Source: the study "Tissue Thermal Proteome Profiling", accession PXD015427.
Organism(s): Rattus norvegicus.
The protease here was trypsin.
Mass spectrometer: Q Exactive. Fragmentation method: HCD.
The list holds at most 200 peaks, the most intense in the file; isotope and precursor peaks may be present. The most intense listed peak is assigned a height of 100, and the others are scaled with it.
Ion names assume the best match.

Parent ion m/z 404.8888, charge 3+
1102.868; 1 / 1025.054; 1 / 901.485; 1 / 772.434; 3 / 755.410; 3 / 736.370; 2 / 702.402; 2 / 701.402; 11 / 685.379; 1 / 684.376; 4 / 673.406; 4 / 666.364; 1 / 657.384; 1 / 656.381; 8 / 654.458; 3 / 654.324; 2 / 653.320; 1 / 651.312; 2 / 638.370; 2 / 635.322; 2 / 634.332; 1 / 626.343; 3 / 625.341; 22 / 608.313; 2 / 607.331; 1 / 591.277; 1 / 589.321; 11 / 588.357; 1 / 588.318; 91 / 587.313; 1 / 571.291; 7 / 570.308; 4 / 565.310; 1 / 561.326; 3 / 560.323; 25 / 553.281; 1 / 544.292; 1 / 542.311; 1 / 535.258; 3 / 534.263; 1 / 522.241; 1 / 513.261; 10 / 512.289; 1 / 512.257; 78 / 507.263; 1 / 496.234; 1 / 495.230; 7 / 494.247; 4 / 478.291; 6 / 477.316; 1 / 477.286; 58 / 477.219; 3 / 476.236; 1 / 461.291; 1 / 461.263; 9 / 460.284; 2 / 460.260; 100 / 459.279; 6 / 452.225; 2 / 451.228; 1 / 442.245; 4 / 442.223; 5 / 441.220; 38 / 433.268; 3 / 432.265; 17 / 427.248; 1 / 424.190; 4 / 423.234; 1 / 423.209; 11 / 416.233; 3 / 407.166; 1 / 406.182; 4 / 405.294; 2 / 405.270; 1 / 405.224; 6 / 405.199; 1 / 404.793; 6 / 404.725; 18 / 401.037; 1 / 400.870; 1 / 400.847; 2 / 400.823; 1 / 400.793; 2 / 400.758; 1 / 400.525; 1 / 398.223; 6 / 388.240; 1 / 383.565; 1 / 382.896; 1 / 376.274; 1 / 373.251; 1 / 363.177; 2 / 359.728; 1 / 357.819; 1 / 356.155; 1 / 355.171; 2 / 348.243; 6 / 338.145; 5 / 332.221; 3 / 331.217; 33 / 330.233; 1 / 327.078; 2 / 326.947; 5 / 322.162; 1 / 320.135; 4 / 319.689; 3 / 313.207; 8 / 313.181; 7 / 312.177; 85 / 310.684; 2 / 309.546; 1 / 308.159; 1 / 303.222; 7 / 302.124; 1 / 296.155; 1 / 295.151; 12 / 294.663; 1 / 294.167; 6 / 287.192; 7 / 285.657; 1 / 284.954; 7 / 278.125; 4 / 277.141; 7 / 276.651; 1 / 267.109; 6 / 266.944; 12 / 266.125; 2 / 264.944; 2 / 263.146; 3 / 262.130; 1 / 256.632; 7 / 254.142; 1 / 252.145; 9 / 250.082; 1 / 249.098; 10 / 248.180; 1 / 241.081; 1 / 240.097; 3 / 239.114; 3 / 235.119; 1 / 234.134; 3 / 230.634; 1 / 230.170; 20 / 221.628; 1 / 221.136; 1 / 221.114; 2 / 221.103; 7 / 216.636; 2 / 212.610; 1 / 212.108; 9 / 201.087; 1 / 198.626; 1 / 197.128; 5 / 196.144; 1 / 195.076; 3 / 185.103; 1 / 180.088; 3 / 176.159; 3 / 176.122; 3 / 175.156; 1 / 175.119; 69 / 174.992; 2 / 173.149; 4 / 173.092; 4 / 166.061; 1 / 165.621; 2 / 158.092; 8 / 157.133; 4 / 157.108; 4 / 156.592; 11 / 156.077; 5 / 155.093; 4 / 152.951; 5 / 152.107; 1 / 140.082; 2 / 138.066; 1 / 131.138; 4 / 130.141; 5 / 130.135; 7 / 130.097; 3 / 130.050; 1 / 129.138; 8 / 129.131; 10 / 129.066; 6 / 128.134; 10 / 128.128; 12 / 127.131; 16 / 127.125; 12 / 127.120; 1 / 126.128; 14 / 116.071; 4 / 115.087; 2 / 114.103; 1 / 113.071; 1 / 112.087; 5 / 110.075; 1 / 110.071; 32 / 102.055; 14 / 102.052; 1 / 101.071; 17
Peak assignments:
* 175.119 = y1 +R
* 312.177 = y2 +H
* 156.592 = y2++
* 441.220 = y3 +E
* 221.114 = y3++
* 512.257 = y4 +A
* 256.632 = y4++
* 625.341 = y5 +L
* 331.217 = b1 +(tmt)-T
* 460.260 = b2 +E
* 588.318 = b3 +Q
* 701.402 = b4 +L
* 772.434 = b5 +A
* 901.485 = b6 +E
* 157.108 = y1-H2O
* 158.092 = y1-NH3
* 294.167 = y2-H2O
* 295.151 = y2-NH3
* 423.209 = y3-H2O
* 424.190 = y3-NH3
* 212.108 = y3-H2O++
* 494.247 = y4-H2O
* 495.230 = y4-NH3
* 607.331 = y5-H2O
* 608.313 = y5-NH3
* 736.370 = y6-NH3
* 442.245 = b2-H2O
* 570.308 = b3-H2O
* 571.291 = b3-NH3
* 684.376 = b4-NH3
* 755.410 = b5-NH3
* 303.222 = a1
* 432.265 = a2
* 560.323 = a3
* 673.406 = a4
* 173.092 = internal AE-CO
* 201.087 = internal AE
* 239.114 = internal EH-CO
* 249.098 = internal EH-H2O
* 267.109 = internal EH
* 320.135 = internal AEH-H2O
* 338.145 = internal AEH
* 451.228 = internal LAEH
* 101.071 = imm. Q
* 102.055 = imm. E
* 110.071 = imm. H
* 112.087 = imm. R-NH3
* 230.170 = intact tag
* 126.128 = reporter ion
* 127.120 = reporter ion
* 127.125 = reporter ion
* 127.131 = reporter ion
* 128.128 = reporter ion
* 128.134 = reporter ion
* 129.131 = reporter ion
* 129.138 = reporter ion
* 130.135 = reporter ion
* 130.141 = reporter ion
* 131.138 = reporter ion
* 176.122 = y1 isotope
* 212.610 = y3-H2O++ isotope
* 296.155 = y2-NH3 isotope
* 313.181 = y2 isotope
* 332.221 = b1 isotope
* 433.268 = a2 isotope
* 442.223 = y3 isotope
* 461.263 = b2 isotope
* 496.234 = y4-NH3 isotope
* 513.261 = y4 isotope
* 561.326 = a3 isotope
* 589.321 = b3 isotope
* 626.343 = y5 isotope
* 685.379 = b4-NH3 isotope
* 702.402 = b4 isotope
Best candidate: (tmt)-TEQLAEHR
How sure: high
Close rivals: n/a
Chemical formula: C48[13C]4H86N15[15N]O17; Theoretical neutral mass: 1211.6461 Da; Matched intensity: 73%; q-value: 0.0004; Organism: Rattus norvegicus